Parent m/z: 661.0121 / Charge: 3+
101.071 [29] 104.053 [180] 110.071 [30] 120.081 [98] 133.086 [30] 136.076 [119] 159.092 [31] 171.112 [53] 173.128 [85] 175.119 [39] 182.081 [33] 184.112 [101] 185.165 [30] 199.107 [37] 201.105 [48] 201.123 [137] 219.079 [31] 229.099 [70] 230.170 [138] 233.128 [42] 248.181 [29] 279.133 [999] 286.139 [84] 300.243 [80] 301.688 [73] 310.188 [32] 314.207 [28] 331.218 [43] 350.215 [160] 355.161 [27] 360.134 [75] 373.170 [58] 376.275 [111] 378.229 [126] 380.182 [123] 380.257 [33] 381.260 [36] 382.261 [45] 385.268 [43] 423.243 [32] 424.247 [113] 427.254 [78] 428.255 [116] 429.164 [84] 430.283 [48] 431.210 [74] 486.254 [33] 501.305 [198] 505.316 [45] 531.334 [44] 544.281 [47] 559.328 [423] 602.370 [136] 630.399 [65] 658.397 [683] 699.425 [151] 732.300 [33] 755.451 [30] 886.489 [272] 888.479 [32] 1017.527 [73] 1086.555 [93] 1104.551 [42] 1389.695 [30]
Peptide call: [+229.1629]-TVEVPMMSIGDLVTPY (99%)
Theoretical neutral mass: 1980.0151 Da | Precursor error: -0.3 ppm | Protein: Serpin A3-8 (SERPINA3-8, A6QPQ2) | Location: 235-250 | Species: Bos taurus
Fragment matches:
imm. M	104.053
imm. Y	136.076
IG internal	171.112
SI-28 internal	173.128
y1	182.081
TP internal	199.107
PM-28 internal	201.105
SI internal	201.123
MS internal	219.079
PM internal	229.099
whole tag	230.170
y2	279.133
IGD internal	286.139
LVT internal	314.207
b1	331.218
SIGD internal	373.170
y3	380.182
b2	430.283
a3	531.334
b3	559.328
a4	630.399
b4	658.397
b5	755.451
b6	886.489
b7	1017.527
b8-18	1086.555
b11	1389.695

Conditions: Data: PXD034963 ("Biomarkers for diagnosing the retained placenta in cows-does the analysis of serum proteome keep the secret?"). Material from Bos taurus was analysed. Enzymatic digestion was performed using trypsin. MS/MS acquired on Q Exactive.